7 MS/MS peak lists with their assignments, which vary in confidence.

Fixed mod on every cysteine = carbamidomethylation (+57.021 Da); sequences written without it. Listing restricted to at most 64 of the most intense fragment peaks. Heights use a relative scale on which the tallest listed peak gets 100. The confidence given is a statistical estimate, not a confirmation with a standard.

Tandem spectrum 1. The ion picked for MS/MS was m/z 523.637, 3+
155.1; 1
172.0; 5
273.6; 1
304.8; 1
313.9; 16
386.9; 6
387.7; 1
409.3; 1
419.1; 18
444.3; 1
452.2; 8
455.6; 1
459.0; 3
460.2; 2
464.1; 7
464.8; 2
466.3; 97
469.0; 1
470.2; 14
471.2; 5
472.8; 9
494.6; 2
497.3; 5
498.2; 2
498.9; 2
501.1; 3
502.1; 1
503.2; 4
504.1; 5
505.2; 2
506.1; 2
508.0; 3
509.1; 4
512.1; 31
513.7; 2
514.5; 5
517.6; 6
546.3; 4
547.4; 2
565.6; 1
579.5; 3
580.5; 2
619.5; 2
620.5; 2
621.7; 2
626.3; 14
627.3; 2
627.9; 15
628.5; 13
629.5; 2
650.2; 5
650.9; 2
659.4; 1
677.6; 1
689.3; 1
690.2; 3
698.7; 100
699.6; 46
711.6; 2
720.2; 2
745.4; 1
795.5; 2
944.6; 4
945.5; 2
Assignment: GNPGLKIDLIHVYK with an M+2 precursor
P(correct): 99%
Peak labels: 172.0 -> b(2), 466.3 -> y(12)+++, 501.1 -> y(8)++, 546.3 -> y(4), 547.4 -> y(4) isotope, 621.7 -> y(10)++, 650.2 -> y(11)++, 698.7 -> y(12)++

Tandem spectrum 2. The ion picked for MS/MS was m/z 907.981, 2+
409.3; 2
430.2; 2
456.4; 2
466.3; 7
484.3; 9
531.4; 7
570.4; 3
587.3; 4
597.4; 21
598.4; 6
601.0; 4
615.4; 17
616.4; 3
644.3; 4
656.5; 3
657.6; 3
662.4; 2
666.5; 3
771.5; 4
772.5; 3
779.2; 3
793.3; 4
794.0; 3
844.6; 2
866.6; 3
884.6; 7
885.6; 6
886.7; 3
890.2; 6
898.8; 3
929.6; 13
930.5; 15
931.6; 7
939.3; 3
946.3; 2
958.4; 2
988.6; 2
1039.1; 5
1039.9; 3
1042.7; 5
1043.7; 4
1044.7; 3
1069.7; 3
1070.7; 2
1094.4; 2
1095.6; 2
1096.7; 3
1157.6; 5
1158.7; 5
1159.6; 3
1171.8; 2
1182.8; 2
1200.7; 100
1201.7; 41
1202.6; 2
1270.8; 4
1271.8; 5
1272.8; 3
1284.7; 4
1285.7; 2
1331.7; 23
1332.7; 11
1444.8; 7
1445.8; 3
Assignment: GTVLLMPN(deam)GSSIITSAPR
P(correct): 95%
Peak labels: 430.2 -> y(4), 456.4 -> a(5), 484.3 -> b(5), 531.4 -> y(5), 587.3 -> a(6), 597.4 -> b(6)-H2O, 615.4 -> b(6), 616.4 -> b(6) isotope, 644.3 -> y(6), 666.5 -> y(13)++, 844.6 -> y(8), 866.6 -> b(9)-H2O, 884.6 -> b(9), 988.6 -> y(10), 1171.8 -> b(12), 1200.7 -> y(12), 1201.7 -> y(12) isotope, 1284.7 -> b(13), 1285.7 -> b(13) isotope, 1331.7 -> y(13), 1332.7 -> y(13) isotope

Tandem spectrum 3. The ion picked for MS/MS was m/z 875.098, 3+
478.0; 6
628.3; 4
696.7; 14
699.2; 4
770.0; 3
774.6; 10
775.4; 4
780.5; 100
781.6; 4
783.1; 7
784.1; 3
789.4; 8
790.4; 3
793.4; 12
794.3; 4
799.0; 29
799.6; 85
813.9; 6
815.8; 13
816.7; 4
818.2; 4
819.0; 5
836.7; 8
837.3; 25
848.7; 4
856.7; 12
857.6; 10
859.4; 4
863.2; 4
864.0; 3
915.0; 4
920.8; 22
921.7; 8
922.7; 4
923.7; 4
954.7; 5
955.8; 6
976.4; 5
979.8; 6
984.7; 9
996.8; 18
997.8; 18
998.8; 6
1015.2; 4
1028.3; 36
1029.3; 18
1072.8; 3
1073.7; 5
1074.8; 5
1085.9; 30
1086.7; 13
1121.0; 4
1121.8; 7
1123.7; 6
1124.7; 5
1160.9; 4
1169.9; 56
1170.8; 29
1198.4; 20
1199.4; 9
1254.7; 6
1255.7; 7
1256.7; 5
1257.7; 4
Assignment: GGLGPADSQGFAFYANDPDSKPLVAK with an M+1 precursor
P(correct): 60%
Other possibilities: GGLGPADSQGFAFYAN(deam)DPDSKPLVAK (25%)
A deamidated peptide is hard to tell from a heavier isotope of the unmodified one.
Peak labels (first sequence): 780.5 -> y(22)+++, 920.8 -> y(17)++, 954.7 -> y(9), 984.7 -> y(18)++ or b(20)++, 1028.3 -> y(19)++, 1085.9 -> y(20)++, 1121.0 -> y(21)++, 1169.9 -> y(22)++, 1198.4 -> y(23)++

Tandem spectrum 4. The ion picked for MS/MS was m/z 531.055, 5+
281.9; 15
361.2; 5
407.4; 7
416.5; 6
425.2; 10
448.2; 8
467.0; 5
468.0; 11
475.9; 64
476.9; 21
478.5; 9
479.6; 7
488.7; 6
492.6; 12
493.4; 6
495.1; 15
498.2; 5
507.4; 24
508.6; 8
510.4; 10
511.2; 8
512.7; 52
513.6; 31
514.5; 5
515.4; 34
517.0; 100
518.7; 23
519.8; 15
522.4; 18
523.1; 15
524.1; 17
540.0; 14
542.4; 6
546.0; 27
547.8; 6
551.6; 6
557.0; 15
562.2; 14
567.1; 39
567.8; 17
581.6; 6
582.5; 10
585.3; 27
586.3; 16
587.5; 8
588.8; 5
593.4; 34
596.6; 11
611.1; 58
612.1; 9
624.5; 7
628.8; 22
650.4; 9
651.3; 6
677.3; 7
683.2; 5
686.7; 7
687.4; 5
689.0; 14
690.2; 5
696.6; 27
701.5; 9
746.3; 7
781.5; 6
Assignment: HAAPAHPHGHPHGQHEPPGHHYSR with an M+3 precursor
P(correct): 60%
Peak labels: 281.9 -> y(4)++, 425.2 -> y(3), 448.2 -> b(5), 475.9 -> y(8)++, 507.4 -> b(10)++, 562.2 -> y(4), 567.1 -> b(16)+++, 585.3 -> b(6), 624.5 -> b(12)++, 701.5 -> y(12)++

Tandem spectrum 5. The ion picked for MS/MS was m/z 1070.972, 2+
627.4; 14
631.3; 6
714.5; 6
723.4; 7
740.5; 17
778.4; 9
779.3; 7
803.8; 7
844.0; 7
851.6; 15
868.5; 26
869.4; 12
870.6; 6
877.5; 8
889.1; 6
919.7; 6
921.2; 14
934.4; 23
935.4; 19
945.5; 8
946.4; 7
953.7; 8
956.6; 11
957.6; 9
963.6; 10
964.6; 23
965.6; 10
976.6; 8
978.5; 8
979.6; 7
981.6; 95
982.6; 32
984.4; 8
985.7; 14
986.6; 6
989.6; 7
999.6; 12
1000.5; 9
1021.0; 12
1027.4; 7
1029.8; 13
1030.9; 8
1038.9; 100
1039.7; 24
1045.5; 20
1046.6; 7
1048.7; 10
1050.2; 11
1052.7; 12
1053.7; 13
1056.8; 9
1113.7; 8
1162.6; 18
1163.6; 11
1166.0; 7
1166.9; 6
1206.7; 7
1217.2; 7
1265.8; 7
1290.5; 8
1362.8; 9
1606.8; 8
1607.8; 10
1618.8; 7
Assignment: VAESFGCNLVEGVM(ox)SHEMK with an M+1 precursor
P(correct): 80%
Other possibilities: VAESFGCNLVEGVMSHEM(ox)K with an M+1 precursor (20%)
The site of the modification is ambiguous.
Peak labels (first sequence): 631.3 -> y(5), 723.4 -> a(7), 778.4 -> y(6), 803.8 -> y(14)++, 877.5 -> y(7), 921.2 -> y(16)++, 934.4 -> y(8), 978.5 -> b(9), 985.7 -> y(17)++, 1021.0 -> y(18)++, 1045.5 -> y(9)-H2O, 1162.6 -> y(10), 1163.6 -> y(10) isotope, 1206.7 -> b(11), 1362.8 -> b(13), 1606.8 -> y(14), 1607.8 -> y(14) isotope

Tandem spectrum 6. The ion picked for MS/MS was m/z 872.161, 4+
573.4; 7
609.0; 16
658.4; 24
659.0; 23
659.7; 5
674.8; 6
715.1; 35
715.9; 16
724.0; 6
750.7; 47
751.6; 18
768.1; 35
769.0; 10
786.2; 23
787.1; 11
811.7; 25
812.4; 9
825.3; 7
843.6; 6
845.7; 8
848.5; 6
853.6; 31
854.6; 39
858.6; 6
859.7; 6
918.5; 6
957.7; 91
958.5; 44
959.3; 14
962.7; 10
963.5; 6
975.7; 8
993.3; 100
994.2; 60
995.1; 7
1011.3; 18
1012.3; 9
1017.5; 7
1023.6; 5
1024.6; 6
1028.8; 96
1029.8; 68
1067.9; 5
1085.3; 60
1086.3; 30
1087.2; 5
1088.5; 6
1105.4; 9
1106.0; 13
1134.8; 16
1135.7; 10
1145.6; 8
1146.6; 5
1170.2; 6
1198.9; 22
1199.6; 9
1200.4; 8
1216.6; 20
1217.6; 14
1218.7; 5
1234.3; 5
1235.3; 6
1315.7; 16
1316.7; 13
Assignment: AVIDDGFAEVAGAVLAAYESGELAAAM(ox)AQGHDGYK with an M+2 precursor
P(correct): 90%
Peak labels: 658.4 -> y(6)-H2O or b(14)++, 768.1 -> y(15)++, 786.2 -> b(17)++, 811.7 -> y(16)++, 918.5 -> b(9), 957.7 -> y(18)++, 975.7 -> b(20)++, 993.3 -> y(19)++, 1017.5 -> b(10), 1028.8 -> y(20)++, 1085.3 -> y(21)++, 1088.5 -> b(11), 1105.4 -> y(33)+++, 1134.8 -> y(22)++, 1145.6 -> b(12), 1170.2 -> y(23)++, 1198.9 -> y(24)++, 1216.6 -> b(13), 1217.6 -> b(13) isotope, 1234.3 -> y(25)++, 1315.7 -> b(14), 1316.7 -> b(14) isotope

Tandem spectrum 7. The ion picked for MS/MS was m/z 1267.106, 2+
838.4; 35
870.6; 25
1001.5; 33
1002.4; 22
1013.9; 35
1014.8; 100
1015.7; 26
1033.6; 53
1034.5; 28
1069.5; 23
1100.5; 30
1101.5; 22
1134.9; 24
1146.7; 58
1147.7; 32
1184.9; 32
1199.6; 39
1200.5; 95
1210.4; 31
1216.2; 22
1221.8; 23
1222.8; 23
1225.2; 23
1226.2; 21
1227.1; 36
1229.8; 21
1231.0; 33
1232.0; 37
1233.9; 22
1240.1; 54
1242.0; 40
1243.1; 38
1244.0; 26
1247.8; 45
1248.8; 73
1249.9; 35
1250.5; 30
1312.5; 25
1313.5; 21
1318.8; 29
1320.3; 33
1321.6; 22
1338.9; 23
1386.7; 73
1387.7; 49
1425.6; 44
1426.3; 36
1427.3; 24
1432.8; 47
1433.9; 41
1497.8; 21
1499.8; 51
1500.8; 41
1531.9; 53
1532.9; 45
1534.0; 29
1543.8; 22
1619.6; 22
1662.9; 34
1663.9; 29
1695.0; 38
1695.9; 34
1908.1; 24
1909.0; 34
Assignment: FLALDPAAAYITGQVYNVDGGM(ox)VM with an M+1 precursor
P(correct): 70%
Other possibilities: FLALDPAAAYITGQVYNVDGGMVM(ox) with an M+1 precursor (20%)
The site of the modification is ambiguous.
Peak labels (first sequence): 838.4 -> y(8), 870.6 -> b(9), 1001.5 -> y(9), 1002.4 -> y(9) isotope, 1033.6 -> b(10), 1034.5 -> b(10) isotope, 1100.5 -> y(10), 1101.5 -> y(10) isotope, 1146.7 -> b(11), 1147.7 -> b(11) isotope, 1247.8 -> b(12), 1386.7 -> y(13), 1387.7 -> y(13) isotope, 1432.8 -> b(14), 1433.9 -> b(14) isotope, 1499.8 -> y(14), 1500.8 -> y(14) isotope, 1531.9 -> b(15), 1532.9 -> b(15) isotope, 1662.9 -> y(15), 1663.9 -> y(15) isotope, 1695.0 -> b(16), 1695.9 -> b(16) isotope, 1908.1 -> b(18), 1909.0 -> b(18) isotope

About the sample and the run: The sample was sourced from Chlamydomonas reinhardtii. Sample details: run type: fraction series; strain: UTEX 2337 (cell wall-less); material: whole cells; extract: nuclear extract (CelLytic PN kit); method: size exclusion fractionation (BioSep-SEC-s4000), Orbitrap Fusion; fraction: 34. Protease: trypsin. Fragment m/z values are accurate only to about 0.5.